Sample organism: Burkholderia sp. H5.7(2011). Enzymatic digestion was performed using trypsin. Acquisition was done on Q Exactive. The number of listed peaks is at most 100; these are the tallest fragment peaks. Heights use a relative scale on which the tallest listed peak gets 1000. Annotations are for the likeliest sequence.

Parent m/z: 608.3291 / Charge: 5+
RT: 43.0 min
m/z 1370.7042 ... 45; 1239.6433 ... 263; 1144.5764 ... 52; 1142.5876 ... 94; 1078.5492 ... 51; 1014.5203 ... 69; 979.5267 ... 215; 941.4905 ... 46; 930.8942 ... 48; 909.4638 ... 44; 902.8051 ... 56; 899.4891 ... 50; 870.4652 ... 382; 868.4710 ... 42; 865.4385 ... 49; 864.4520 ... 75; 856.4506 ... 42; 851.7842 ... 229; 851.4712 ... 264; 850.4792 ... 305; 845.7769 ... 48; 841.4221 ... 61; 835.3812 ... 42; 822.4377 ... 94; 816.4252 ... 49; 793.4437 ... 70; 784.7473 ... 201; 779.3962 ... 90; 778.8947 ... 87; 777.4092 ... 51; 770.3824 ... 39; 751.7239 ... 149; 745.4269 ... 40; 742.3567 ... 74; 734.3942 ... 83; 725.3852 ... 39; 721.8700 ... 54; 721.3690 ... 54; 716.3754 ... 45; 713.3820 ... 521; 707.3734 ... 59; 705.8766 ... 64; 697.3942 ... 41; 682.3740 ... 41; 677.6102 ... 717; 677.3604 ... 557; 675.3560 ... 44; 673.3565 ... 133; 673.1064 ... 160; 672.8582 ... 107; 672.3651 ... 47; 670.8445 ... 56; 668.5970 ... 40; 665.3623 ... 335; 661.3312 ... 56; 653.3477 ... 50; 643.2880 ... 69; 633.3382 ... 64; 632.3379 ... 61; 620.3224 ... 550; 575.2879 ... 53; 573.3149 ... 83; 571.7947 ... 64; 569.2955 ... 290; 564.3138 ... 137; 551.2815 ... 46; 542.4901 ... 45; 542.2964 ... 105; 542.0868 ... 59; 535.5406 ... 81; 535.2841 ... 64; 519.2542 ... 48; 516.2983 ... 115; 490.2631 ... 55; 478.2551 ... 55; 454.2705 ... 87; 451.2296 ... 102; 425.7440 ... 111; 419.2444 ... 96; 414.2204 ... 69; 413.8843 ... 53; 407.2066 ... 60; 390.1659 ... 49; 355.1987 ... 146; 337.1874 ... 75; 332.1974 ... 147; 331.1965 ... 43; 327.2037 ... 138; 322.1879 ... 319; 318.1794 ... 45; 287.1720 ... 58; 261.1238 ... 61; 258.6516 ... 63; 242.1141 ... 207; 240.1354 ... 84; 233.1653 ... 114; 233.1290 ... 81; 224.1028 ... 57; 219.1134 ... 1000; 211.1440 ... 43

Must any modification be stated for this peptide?
The answer is no.

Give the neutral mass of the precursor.
A neutral mass of 3036.609 Da follows from (m/z − 1.00728) × 5.

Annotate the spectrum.
y2 (322.1879), y3 (451.2296), y4 (564.3138), y5 (665.3623), y7 (850.4792), y7^2 (425.7440), y8 (979.5267), y8^2 (490.2631), y9 (1142.5876), y9^2 (571.7947), y10 (1239.6433), y10^2 (620.3224), y10^3 (413.8843), y11^2 (670.8445), y12^2 (721.3690), y13^2 (778.8947), y18^3 (713.3820), y19^3 (751.7239), y20^3 (784.7473), y21^3 (822.4377), y23^3 (870.4652), y24^3 (902.8051), y24^5 (542.0868), b2 (219.1134), b3 (332.1974), internal LP (211.1440), internal PGS-H2O (224.1028), internal PY-CO (233.1290), internal PGS (242.1141), internal PY (261.1238), internal GKT (287.1720), internal LPGS (355.1987), internal PYE (390.1659), internal PGSLVD (569.2955), y10^3+i (414.2204), y12^2+i (721.8700), y13^2+i (779.3962)

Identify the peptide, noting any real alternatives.
AFLPGSLVDTRPVKDTTPYEGKTLEFR, very strong, 99%